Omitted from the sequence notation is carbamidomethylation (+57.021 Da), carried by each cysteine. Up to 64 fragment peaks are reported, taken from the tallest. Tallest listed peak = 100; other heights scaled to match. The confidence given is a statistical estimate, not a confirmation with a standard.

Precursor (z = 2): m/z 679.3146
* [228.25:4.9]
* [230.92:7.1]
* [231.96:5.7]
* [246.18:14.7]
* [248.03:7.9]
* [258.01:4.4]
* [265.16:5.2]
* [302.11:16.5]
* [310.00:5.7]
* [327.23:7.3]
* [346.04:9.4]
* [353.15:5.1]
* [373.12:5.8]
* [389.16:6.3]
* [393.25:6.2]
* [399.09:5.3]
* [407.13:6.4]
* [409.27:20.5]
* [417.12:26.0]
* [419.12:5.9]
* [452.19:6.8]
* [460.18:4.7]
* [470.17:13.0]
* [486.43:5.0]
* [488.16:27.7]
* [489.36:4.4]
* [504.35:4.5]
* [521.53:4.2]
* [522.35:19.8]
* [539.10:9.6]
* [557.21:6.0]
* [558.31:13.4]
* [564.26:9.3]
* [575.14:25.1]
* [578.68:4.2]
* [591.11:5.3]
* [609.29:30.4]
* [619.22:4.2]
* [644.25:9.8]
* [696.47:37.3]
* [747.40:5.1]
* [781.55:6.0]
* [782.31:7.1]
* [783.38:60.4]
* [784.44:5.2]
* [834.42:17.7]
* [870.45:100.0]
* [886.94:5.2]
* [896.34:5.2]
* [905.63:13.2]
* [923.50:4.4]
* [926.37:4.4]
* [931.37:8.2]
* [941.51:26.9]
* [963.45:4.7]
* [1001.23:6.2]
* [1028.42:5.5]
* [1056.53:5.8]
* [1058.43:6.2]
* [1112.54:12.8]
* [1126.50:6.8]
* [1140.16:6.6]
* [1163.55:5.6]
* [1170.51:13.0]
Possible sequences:
  ADDDASSSSLYVK 99%
Chemical formula: C56H88N14O25 | Neutral mass: 1356.615 Da
What each peak is:
228.25: y2-H2O
246.18: y2
302.11: b3
389.16: a4
399.09: b4-H2O
409.27: y3
417.12: b4
460.18: a5
470.17: b5-H2O
488.16: b5
489.36: b5 iso1
504.35: y4-H2O
522.35: y4
557.21: b6-H2O
575.14: b6
609.29: y5
644.25: b7-H2O
696.47: y6
783.38: y7
784.44: y7 iso1
870.45: y8
923.50: y9-H2O
931.37: b10-H2O
941.51: y9
1056.53: y10
1112.54: b11

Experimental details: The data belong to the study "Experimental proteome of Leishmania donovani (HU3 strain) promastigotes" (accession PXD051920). Source organism: Leishmania donovani. Sample details: strain: HU3; material: promastigote cells; time: mid-logarithmic growth phase; medium: RPMI with 10% fetal bovine serum and hemin. The peptides result from digestion with trypsin. The data come from LTQ Orbitrap Velos. Fragment masses are of low resolution, good to about 0.5 m/z.